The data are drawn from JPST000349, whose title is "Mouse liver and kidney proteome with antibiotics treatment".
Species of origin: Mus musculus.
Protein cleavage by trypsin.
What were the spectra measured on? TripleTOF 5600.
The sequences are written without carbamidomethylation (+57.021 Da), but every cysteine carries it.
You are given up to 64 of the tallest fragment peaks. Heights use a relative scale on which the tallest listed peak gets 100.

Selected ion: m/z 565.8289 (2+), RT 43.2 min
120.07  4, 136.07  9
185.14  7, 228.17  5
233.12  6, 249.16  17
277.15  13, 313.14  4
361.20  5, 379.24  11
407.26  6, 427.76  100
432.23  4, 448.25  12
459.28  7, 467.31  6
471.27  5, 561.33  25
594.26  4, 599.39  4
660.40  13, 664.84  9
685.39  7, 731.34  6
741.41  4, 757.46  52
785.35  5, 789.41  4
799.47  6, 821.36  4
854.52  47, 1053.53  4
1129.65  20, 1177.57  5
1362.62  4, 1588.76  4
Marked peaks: [(249.16, "a2"), (277.15, "b2"), (379.24, "y7++"), (427.76, "y8++"), (448.25, "y4"), (471.27, "b4"), (561.33, "y5"), (660.40, "y6"), (757.46, "y7"), (854.52, "y8")]
Potential peptides:
  LYPPVISVSR - very high
PTMs: none; Formula: C53H87N13O14; Share of listed intensity explained: 65%; Species: Mus musculus; Observed mass: 1129.643 Da; Residues whose order the peaks leave open: L1-Y2, S7-R10